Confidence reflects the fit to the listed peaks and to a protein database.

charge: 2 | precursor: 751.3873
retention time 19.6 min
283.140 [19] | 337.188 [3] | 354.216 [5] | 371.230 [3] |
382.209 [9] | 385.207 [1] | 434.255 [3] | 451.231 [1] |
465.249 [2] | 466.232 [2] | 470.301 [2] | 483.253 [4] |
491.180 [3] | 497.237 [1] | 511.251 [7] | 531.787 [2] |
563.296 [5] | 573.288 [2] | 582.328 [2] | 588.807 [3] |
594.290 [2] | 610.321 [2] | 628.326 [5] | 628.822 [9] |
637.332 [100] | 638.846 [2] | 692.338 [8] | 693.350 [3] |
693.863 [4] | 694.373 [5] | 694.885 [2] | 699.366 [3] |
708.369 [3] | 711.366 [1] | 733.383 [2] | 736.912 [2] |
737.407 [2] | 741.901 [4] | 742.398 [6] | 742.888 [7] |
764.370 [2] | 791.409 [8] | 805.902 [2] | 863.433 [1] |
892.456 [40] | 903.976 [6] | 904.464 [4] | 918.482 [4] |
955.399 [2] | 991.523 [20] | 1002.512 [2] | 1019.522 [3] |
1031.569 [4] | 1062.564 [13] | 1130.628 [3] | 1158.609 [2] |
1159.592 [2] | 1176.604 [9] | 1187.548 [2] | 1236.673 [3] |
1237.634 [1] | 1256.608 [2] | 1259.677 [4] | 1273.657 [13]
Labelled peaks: 283.140 (internal PNA), 371.230 (internal AVTV), 382.209 (internal PNAV), 434.255 (y(3)), 483.253 (a(5)), 511.251 (b(5)), 531.787 (y(9)++), 563.296 (y(4)), 582.328 (a(6)), 588.807 (y(10)++), 610.321 (b(6)), 628.326 (y(11)-H2O++), 628.822 (y(11)-NH3++), 637.332 (y(11)++), 692.338 (y(5)), 711.366 (b(7)), 791.409 (y(6)), 892.456 (y(7)), 991.523 (y(8)), 1062.564 (y(9)), 1176.604 (y(10)), 1273.657 (y(11))
Candidate peptides:
  DLPNAVTVEEMRK (firm, 99%)
Modified residues: none; Elemental formula: C63H108N18O22S; Explained intensity: 71%; Cleavages seen: 9 of 12; Protein's organism: Myxococcus xanthus

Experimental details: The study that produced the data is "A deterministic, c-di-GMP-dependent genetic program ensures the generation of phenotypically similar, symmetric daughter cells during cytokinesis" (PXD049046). This sample is of Myxococcus xanthus origin. Sample conditions: material: cells; treatment: biotin 100 µM and cephalexin 35 µg/ml; time: 4 h; medium: 1% CTT liquid medium; extract: streptavidin enrichment of biotinylated proteins, on-bead tryptic digest. Enzyme used for proteolysis: trypsin. Which instrument and fragmentation? Orbitrap Exploris 480 and HCD.